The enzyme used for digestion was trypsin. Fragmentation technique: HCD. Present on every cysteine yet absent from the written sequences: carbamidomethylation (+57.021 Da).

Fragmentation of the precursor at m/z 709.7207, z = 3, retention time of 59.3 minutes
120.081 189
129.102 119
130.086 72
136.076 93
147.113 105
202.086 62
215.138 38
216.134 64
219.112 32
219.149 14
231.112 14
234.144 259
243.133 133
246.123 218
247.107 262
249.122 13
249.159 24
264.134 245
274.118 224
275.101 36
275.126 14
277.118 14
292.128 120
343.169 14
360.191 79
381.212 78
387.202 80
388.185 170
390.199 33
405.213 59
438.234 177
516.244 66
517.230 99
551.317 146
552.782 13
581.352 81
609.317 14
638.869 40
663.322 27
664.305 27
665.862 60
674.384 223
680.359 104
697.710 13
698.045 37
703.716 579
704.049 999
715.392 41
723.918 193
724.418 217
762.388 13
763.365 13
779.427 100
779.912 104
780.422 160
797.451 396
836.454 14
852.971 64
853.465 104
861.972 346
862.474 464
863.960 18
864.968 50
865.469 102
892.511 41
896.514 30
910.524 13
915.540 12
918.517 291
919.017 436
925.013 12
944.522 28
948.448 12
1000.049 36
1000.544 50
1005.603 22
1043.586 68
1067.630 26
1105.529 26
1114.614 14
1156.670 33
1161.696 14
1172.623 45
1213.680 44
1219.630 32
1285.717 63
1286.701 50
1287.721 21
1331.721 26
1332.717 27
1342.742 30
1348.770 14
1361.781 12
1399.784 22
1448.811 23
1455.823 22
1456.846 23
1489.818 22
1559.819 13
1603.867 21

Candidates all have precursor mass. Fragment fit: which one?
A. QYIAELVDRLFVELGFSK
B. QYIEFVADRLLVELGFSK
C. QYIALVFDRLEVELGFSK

Option B.

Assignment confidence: 0.99
Peak identities:
  120.08 imm(F)
  129.10 y1-H2O
  130.09 y1-NH3
  136.08 imm(Y)
  147.11 y1
  215.14 int(IE-CO)
  216.13 y2-H2O
  234.14 y2
  243.13 int(IE)
  249.12 int(EF-CO)
  264.13 a2
  274.12 b2-H2O
  275.10 b2-NH3
  277.12 int(EF)
  292.13 b2
  343.17 int(ADR)
  381.21 y3
  387.20 b3-H2O
  388.19 b3-NH3
  390.20 int(IEF)
  405.21 b3
  438.23 y4
  516.24 b4-H2O
  517.23 b4-NH3
  551.32 y5
  552.78 b9-H2O++
  581.35 y10++
  609.32 b10-H2O++
  638.87 y11++
  665.86 b11-H2O++
  674.38 y12++
  680.36 y6
  703.72 precursor-H2O+++
  704.05 precursor-NH3+++
  715.39 b12-H2O++
  723.92 y13++
  724.42 y13++ isotope
  762.39 b6-H2O
  763.37 b6-NH3
  779.43 y7
  779.91 b13-H2O++
  797.45 y14++
  836.45 b14-H2O++
  852.97 y15-H2O++
  853.47 y15-NH3++
  861.97 y15++
  862.47 y15++ isotope
  864.97 b15-H2O++
  865.47 b15-H2O++ isotope
  892.51 y8
  918.52 y16++
  919.02 y16++ isotope
  948.45 b8-H2O
  1000.05 y17++
  1000.54 y17++ isotope
  1005.60 y9
  1105.53 b9-NH3
  1161.70 y10
  1559.82 b13-NH3